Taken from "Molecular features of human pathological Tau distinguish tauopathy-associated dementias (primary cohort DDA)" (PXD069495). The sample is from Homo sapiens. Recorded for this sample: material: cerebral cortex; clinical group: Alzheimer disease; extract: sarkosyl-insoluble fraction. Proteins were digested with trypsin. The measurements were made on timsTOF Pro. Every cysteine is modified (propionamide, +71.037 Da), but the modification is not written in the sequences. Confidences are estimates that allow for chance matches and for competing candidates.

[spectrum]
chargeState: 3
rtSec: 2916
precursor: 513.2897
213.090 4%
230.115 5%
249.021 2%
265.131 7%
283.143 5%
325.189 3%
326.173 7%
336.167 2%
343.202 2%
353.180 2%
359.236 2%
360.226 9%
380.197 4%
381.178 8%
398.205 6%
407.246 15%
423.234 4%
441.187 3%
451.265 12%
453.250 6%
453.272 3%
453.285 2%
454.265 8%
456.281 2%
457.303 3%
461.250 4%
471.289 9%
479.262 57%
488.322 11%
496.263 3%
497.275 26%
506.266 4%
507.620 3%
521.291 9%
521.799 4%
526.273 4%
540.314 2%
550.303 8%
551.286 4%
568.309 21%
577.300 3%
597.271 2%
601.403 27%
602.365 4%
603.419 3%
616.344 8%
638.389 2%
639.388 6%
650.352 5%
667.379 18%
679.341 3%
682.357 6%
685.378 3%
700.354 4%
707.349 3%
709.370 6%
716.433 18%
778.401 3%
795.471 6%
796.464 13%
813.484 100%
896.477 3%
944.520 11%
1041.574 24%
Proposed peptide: QTAPVPMPDLKNVK 99%
Modifications: none | Monoisotopic mass: 1536.8334 Da | Matched intensity: 76% | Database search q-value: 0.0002 | From protein: Microtubule-associated protein tau (MAPT, P10636) | Protein positions: 561-574 | Termini: one end was not made by the enzyme
Fragment assignments: 213.09: b2-17, 230.12: b2, 283.14: b3-18, 326.17: int(PDL), 343.20: y3-17, 360.23: y3, 380.20: b4-18, 381.18: b4-17, 398.21: b4, 407.25: y7^2, 454.27: int(PDLK), 471.29: y4-17, 479.26: b5-18, 488.32: y4, 497.28: b5, 521.29: y9^2, 568.31: int(PDLKN), 577.30: b6-17, 601.40: y5, 667.38: int(PDLKNV), 682.36: int(PMPDLK), 707.35: b7-18, 716.43: y6, 795.47: y7-18, 796.46: y7-17, 813.48: y7, 944.52: y8, 1041.57: y9